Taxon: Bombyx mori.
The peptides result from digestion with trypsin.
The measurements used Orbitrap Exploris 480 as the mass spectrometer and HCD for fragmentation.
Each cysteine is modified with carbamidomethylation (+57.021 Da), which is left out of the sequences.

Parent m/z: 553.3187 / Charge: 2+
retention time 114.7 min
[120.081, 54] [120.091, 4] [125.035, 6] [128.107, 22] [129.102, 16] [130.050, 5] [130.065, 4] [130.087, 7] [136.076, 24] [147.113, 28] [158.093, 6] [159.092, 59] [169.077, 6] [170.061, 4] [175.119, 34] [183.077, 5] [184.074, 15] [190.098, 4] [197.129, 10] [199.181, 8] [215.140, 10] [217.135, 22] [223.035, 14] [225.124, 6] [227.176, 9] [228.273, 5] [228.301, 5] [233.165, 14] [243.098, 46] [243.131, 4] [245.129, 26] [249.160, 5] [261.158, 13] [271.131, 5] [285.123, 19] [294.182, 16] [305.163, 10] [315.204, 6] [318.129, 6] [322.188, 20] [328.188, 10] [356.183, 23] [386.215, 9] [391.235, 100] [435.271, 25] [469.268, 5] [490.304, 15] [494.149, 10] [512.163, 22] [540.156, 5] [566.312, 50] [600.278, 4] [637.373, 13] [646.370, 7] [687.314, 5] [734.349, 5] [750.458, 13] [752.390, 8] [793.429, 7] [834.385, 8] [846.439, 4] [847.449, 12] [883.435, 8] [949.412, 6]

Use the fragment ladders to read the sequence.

The 2+ precursor ion, m/z 553.3187, has neutral mass 1104.623 Da.

y ions, from the C-terminus, starting at water plus a proton (19.018):
y1 147.113: +128.095 = K
y2 294.182: +147.069 = F
y3 391.235: +97.053 = P
y4 490.304: +99.069 = V
y5 637.373: +147.069 = F
y6 750.458: +113.085 = L/I
Subtract the last y ion from the whole peptide (MH+): 355.17 = unidentified residues

b-ion series, N-terminus onward, starting at 1.007 (a proton):
b2 243.098: +242.091 = maybe N + Q; order not shown
b3 356.183: +113.085 = L/I
b4 469.268: +113.085 = L/I

These steps get as far as <gap 242.091>LLFVPFK, leaving the gaps open. L stands for leucine or isoleucine, which have the same mass.

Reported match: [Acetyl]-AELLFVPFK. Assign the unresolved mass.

[Acetyl]-AE weighs 242.090, for the gap of 242.091.
Its calculated mass is 1104.622 Da, and the precursor gives 1104.623.

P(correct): 99%
What each peak is:
- 391.235: y3
- 120.081: immonium F
- 243.098: b2
- 147.113: y1
- 356.183: b3
- 294.182: y2
- 129.102: y1-H2O
- 490.304: y4
- 637.373: y5
- 750.458: y6
- 328.188: a3
- 130.087: y1-NH3
- 469.268: b4